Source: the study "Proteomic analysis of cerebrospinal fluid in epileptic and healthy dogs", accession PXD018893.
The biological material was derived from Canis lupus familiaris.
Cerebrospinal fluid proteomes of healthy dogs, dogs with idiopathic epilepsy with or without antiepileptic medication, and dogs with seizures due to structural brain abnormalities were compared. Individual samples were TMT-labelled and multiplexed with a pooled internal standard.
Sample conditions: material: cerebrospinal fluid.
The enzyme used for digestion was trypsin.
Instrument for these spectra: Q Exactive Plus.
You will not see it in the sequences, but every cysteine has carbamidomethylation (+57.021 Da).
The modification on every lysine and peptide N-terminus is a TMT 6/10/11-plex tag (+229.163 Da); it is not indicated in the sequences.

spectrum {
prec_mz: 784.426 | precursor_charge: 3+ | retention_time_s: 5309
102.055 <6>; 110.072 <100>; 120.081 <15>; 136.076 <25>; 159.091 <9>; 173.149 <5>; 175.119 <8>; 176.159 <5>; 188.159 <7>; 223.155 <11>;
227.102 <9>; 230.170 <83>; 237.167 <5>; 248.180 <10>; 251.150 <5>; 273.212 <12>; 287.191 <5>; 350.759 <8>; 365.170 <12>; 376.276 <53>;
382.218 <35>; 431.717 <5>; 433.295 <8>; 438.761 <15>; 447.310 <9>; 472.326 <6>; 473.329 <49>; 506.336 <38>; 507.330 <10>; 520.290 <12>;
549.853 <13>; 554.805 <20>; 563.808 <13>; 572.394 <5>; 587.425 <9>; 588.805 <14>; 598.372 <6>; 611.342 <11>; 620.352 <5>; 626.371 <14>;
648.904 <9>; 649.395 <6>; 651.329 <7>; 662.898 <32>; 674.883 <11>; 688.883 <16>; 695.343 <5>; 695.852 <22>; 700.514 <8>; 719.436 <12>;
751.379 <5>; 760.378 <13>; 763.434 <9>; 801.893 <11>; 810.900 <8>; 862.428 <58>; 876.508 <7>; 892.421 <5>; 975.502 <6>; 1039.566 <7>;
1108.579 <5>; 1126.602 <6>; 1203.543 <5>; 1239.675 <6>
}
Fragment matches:
m/z 376.276: y1 +K
m/z 651.329: y3 +CD
m/z 862.428: y5 +PN
m/z 431.717: y5++
m/z 975.502: y6 +I
m/z 287.191: b1 +G
m/z 626.371: b4 +PLE
m/z 763.434: b5 +H
m/z 382.218: b5++
m/z 876.508: b6 +L
m/z 438.761: b6++
m/z 1039.566: b7 +Y
m/z 520.290: b7++
m/z 1126.602: b8 +S
m/z 563.808: b8++
m/z 1239.675: b9 +L
m/z 620.352: b9++
m/z 688.883: b10++ +H
m/z 1108.579: b8-H2O
m/z 554.805: b8-H2O++
m/z 611.342: b9-H2O++
m/z 598.372: a4
m/z 223.155: int HL-CO
m/z 251.150: int HL
m/z 102.055: E immonium
m/z 110.072: H immonium
m/z 136.076: Y immonium
m/z 230.170: intact tag
Best match: GPLEHLYSLHIPNCDK
Reliability: 0.99
Alternative assignments: none found
Monoisotopic mass: 2350.2509 Da
Explained intensity: 57%
Bonds covered: 11 of 15
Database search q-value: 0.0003
Precursor neutral mass: 2350.256 Da
Order taken from the database: P2-E4, P12-N13, C14-D15